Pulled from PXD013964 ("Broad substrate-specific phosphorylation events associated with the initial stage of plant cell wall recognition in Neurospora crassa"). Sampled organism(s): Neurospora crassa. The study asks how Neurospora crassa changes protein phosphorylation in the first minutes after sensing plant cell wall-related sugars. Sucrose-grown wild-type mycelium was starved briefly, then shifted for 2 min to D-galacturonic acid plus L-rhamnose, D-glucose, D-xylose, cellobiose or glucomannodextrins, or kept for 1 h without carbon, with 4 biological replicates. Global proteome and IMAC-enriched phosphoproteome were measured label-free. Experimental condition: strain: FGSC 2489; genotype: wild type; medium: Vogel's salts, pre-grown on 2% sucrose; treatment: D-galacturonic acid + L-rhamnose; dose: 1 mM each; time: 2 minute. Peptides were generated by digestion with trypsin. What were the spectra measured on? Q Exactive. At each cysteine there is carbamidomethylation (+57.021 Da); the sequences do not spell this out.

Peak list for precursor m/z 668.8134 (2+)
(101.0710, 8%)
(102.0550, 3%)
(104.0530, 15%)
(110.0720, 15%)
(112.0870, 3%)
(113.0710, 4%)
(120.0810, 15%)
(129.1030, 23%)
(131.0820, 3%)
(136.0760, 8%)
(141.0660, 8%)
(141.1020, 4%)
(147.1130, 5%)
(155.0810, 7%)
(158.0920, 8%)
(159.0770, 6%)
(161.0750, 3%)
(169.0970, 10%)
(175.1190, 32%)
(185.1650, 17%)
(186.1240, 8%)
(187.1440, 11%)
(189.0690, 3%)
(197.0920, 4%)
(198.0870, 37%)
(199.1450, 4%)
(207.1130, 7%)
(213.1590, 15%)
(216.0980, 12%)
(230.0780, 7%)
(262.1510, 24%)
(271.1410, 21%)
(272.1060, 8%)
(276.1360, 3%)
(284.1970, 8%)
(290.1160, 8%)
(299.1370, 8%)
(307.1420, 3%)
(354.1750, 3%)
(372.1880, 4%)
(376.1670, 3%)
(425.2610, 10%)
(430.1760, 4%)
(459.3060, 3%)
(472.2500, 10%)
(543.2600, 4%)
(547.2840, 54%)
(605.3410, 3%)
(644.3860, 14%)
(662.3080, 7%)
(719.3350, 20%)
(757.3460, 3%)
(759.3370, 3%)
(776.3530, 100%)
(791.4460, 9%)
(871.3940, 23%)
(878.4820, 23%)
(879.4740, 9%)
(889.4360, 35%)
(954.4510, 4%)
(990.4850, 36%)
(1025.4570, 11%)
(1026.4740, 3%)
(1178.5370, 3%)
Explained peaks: 175.1190 (y1 +R) | 262.1510 (y2 +S) | 547.2840 (y5 +GVE) | 662.3080 (y6 +D) | 719.3350 (y7 +G) | 776.3530 (y8 +G) | 889.4360 (y9 +L) | 990.4850 (y10 +T) | 1178.5370 (y12 +GM) | 159.0770 (b2 +GT) | 216.0980 (b3 +G) | 158.0920 (y1-NH3) | 472.2500 (y4-H2O) | 141.0660 (b2-H2O) | 198.0870 (b3-H2O) | 430.1760 (b5-H2O) | 543.2600 (b6-H2O) | 131.0820 (a2) | 161.0750 (int. GM-CO) | 189.0690 (int. GM) | 230.0780 (int. GGD) | 272.1060 (int. TGM-H2O) | 290.1160 (int. TGM) | 102.0550 (immonium E) | 104.0530 (immonium M) | 112.0870 (immonium R-NH3)
Proposed peptide: GTGMTLGGDGVESR (confident, 99%)
Monoisotopic mass: 1335.6089 Da
Precursor mass error: +2.5 ppm
Explained intensity: 57%
Cleavages seen: 10 of 13
Source protein: SEP-domain-containing protein (NCU01100, Q1K877)